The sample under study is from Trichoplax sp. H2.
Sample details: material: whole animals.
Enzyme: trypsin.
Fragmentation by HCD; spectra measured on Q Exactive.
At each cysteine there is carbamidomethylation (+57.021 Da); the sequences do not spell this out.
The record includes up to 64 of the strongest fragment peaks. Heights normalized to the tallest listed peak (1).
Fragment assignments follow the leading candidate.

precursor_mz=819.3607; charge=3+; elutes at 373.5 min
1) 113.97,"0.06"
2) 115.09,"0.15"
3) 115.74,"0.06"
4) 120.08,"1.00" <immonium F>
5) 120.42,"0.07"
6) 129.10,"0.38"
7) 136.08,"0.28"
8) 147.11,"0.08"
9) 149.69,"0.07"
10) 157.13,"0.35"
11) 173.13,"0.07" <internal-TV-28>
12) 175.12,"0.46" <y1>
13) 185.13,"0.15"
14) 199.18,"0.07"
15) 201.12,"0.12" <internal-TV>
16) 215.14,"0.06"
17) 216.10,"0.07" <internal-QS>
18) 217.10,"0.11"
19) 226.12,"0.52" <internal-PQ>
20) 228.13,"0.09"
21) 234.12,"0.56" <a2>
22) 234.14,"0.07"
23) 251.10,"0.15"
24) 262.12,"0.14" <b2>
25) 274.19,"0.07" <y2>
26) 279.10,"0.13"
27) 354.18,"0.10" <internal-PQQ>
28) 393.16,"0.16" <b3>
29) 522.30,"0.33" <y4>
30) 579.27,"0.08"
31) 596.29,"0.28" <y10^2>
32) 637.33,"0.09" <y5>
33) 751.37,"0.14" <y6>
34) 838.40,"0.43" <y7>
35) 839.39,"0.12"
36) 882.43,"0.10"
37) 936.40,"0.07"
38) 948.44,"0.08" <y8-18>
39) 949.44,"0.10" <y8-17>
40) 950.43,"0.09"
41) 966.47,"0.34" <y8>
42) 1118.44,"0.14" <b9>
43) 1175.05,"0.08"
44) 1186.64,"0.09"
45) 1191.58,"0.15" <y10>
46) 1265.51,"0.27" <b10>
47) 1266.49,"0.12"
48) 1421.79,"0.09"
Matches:
1. NFMMQHVDDFPQQSNDFTVR (very strong)
Mods: none | Theoretical neutral mass: 2455.0685 Da | Explained intensity: 64% | Bonds covered: 11 of 19 | Residues the ladder does not order: N1-F2, M4-D9, P11-Q12, F17-T18